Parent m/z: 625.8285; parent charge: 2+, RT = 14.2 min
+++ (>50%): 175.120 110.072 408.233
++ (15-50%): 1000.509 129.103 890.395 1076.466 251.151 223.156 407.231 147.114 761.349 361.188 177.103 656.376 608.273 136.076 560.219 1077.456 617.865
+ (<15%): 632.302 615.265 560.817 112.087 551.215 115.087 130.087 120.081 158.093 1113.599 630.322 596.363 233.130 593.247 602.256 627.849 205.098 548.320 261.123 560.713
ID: HLSEQPPVTSR 90%
Error: +0.8 ppm
Share of listed intensity explained: 37%
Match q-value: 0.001
Neutral mass: 1249.642 Da
Fragment matches:
- 110.072: imm(H)
- 112.087: imm(R-NH3)
- 158.093: y1-NH3+
- 175.120: y1+
- 223.156: a2+
- 251.151: b2+
- 656.376: y6+
- 1000.509: y9+
- 1113.599: y10+

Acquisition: Protein digestion was performed with trypsin. For these spectra the fragmentation method was HCD.